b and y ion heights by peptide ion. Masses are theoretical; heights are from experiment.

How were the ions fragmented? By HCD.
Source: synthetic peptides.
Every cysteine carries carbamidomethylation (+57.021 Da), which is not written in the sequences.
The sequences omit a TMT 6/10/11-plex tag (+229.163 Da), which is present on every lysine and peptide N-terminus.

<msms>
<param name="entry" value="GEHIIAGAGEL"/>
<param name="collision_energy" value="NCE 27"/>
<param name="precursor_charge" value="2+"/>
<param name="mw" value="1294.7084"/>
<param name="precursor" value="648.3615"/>
<peak_mz>132.102 261.145 318.166 389.203 390.234 416.234 425.753 446.225 454.264 489.782 517.262 518.293 553.293 582.814 630.346 666.377 743.430 779.461 850.498 907.520 978.557 1035.578</peak_mz>
<intensity>1.0 3.0 4.0 3.0 20.0 2.0 26.0 10.0 48.0 41.0 17.0 40.0 14.0 100.0 8.0 24.0 1.0 28.0 20.0 5.0 4.0 3.0</intensity>
<ann>"y1" "y2" "y3" "y4" "b5^2" "b2" "b6^2" "y5" "b7^2" "b8^2" "y6" "b9^2" "b3" "b10^2" "y7" "b4" "y8" "b5" "b6" "b7" "b8" "b9"</ann>
</msms>

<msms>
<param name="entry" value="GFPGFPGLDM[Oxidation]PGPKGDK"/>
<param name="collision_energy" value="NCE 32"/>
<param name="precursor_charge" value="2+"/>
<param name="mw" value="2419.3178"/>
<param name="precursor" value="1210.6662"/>
<peak_mz>287.192 376.276 434.260 491.303 548.324 588.334 652.376 735.403 843.468 889.477 994.040 1023.032 1059.656 1117.588 1156.709 1264.623 1303.744</peak_mz>
<intensity>20.0 67.0 82.0 6.0 12.0 19.0 9.0 100.0 31.0 10.0 29.0 19.0 9.0 72.0 48.0 8.0 15.0</intensity>
<ann>"b1" "y1" "b2" "y2" "y3" "b4" "y8^2" "b5" "y12^2" "b7" "y15^2" "b16^2" "y6" "b9" "y7" "b10" "y8"</ann>
</msms>

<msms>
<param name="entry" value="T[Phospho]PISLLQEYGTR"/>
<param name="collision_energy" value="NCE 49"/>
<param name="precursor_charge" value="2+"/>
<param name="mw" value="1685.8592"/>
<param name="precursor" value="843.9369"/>
<peak_mz>175.119 276.167 333.188 411.184 496.251 621.321 625.294 753.353 866.437 979.521 1066.553 1179.637 1276.690</peak_mz>
<intensity>100.0 13.0 28.0 30.0 70.0 3.0 11.0 10.0 13.0 7.0 15.0 5.0 9.0</intensity>
<ann>"y1" "y2" "y3" "b1" "y4" "b3" "y5" "y6" "y7" "y8" "y9" "y10" "y11"</ann>
</msms>

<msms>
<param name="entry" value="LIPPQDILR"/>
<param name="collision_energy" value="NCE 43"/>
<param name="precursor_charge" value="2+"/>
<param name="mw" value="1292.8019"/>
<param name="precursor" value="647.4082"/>
<peak_mz>175.119 288.203 343.254 371.216 401.287 419.743 456.338 516.314 553.391 644.373 741.425 838.478 893.529 951.562</peak_mz>
<intensity>38.0 6.0 100.0 3.0 42.0 3.0 65.0 4.0 2.0 2.0 8.0 36.0 7.0 7.0</intensity>
<ann>"y1" "y2" "b1" "y6^2" "y3" "y7^2" "b2" "y4" "b3" "y5" "y6" "y7" "b6" "y8"</ann>
</msms>

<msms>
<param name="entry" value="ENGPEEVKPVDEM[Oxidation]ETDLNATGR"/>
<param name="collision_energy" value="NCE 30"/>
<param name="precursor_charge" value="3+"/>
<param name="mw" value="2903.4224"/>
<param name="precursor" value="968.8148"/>
<peak_mz>175.119 232.140 333.188 359.213 473.256 518.268 530.277 631.352 671.374 719.901 746.379 756.373 769.435 826.948 847.427 885.415 891.470 960.980 976.469 984.484 1010.515 1029.509 1137.546 1252.547 1273.616 1365.663 1367.574 1563.696</peak_mz>
<intensity>8.3 4.2 4.2 20.8 16.7 4.2 12.5 62.5 100.0 4.2 8.3 12.5 20.8 83.3 12.5 25.0 16.7 4.2 8.3 16.7 4.2 4.2 20.8 16.7 4.2 4.2 8.3 16.7</intensity>
<ann>"y1" "y2" "y3" "b1" "b2" "y5" "b3" "y6" "b8^2" "b9^2" "y7" "b5" "b10^2" "b11^2" "y8" "b6" "b12^2" "y15^2" "y9" "b7" "y16^2" "b14^2" "b16^2" "y11" "y21^2" "b21^2" "y12" "y14"</ann>
</msms>

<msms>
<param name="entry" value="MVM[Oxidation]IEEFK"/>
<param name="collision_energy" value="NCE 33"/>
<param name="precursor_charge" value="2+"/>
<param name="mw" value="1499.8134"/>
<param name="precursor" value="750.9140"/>
<peak_mz>361.211 376.276 460.279 523.344 607.315 652.387 720.399 781.429 849.441 894.513 1041.549 1125.552 1140.617</peak_mz>
<intensity>100.0 47.0 74.0 51.0 16.0 31.0 9.0 33.0 9.0 20.0 5.0 4.0 5.0</intensity>
<ann>"b1" "y1" "b2" "y2" "b3" "y3" "b4" "y4" "b5" "y5" "y6" "b7" "y7"</ann>
</msms>

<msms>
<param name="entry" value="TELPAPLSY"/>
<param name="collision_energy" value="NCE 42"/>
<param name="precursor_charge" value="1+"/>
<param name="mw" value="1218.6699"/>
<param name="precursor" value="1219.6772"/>
<peak_mz>182.081 269.113 331.218 460.260 479.250 573.345 670.397 741.434</peak_mz>
<intensity>2.0 4.0 29.0 100.0 3.0 23.0 9.0 4.0</intensity>
<ann>"y1" "y2" "b1" "b2" "y4" "b3" "b4" "b5"</ann>
</msms>

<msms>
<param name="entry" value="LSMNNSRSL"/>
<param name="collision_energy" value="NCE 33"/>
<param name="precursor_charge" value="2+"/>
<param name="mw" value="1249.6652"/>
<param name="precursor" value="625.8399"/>
<peak_mz>132.102 219.134 343.254 375.235 430.286 462.267 516.777 560.293 561.327 576.310 675.370 690.353 789.413 821.393 876.445 908.425</peak_mz>
<intensity>9.0 38.0 70.0 6.0 29.0 7.0 100.0 38.0 30.0 7.0 35.0 11.0 25.0 12.0 15.0 58.0</intensity>
<ann>"y1" "y2" "b1" "y3" "b2" "y4" "b7^2" "b8^2" "b3" "y5" "b4" "y6" "b5" "y7" "b6" "y8"</ann>
</msms>

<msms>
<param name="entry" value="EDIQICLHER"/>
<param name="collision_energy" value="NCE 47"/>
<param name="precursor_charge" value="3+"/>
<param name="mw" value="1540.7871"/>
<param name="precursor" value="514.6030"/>
<peak_mz>175.119 221.114 304.162 359.213 441.220 474.240 554.305 587.324 714.335 715.382 827.419</peak_mz>
<intensity>18.0 4.0 8.0 11.0 10.0 100.0 7.0 17.0 8.0 10.0 3.0</intensity>
<ann>"y1" "y3^2" "y2" "b1" "y3" "b2" "y4" "b3" "y5" "b4" "y6"</ann>
</msms>

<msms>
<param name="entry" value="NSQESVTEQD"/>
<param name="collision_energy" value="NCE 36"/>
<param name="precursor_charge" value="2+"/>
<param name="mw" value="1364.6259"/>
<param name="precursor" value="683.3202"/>
<peak_mz>134.045 262.103 431.245 559.304 688.346 775.378 874.447 975.494 1104.537</peak_mz>
<intensity>8.6 44.1 11.8 28.0 73.1 100.0 57.0 28.0 18.3</intensity>
<ann>"y1" "y2" "b2" "b3" "b4" "b5" "b6" "b7" "b8"</ann>
</msms>

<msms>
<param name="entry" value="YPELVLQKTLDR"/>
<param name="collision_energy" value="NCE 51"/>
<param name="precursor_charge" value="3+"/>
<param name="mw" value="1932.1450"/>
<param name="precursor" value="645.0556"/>
<peak_mz>175.119 290.146 393.234 403.230 490.286 495.301 504.278 619.329 657.919 732.413 831.481 861.536 944.565 989.594 1072.624 1102.678 1201.747 1314.831 1443.873 1540.926</peak_mz>
<intensity>100.0 8.0 82.0 7.0 7.0 1.0 10.0 80.0 1.0 33.0 13.0 3.0 3.0 4.0 1.0 7.0 3.0 2.0 1.0 1.0</intensity>
<ann>"y1" "y2" "b1" "y3" "b2" "y6^2" "y4" "b3" "y9^2" "b4" "b5" "y5" "b6" "y6" "b7" "y7" "y8" "y9" "y10" "y11"</ann>
</msms>

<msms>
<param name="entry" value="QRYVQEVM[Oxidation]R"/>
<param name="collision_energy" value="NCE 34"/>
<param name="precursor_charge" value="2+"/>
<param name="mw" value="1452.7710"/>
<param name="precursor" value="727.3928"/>
<peak_mz>175.119 358.229 514.330 517.285 566.819 1033.563 1132.631</peak_mz>
<intensity>100.0 16.7 16.7 50.0 33.3 50.0 16.7</intensity>
<ann>"y1" "b1" "b2" "b6^2" "b7^2" "b6" "b7"</ann>
</msms>

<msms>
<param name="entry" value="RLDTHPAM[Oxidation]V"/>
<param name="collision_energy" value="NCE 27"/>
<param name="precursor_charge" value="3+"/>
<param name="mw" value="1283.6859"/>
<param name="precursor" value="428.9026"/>
<peak_mz>118.086 265.122 307.695 336.159 358.219 426.748 433.212 475.274 510.793 584.311 614.382 715.430 852.489</peak_mz>
<intensity>5.0 20.0 10.0 2.0 4.0 100.0 12.0 10.0 52.0 14.0 2.0 1.0 4.0</intensity>
<ann>"y1" "y2" "b3^2" "y3" "b4^2" "b5^2" "y4" "b6^2" "b7^2" "b8^2" "b3" "b4" "b5"</ann>
</msms>

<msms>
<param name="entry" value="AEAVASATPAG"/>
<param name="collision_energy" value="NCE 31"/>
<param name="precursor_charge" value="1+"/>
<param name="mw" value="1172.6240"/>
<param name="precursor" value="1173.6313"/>
<peak_mz>244.129 301.207 345.177 430.250 501.287 600.355 671.393 758.425 829.462 930.509 1098.599</peak_mz>
<intensity>16.0 14.0 5.0 38.0 73.0 100.0 77.0 62.0 57.0 83.0 4.0</intensity>
<ann>"y3" "b1" "y4" "b2" "b3" "b4" "b5" "b6" "b7" "b8" "b10"</ann>
</msms>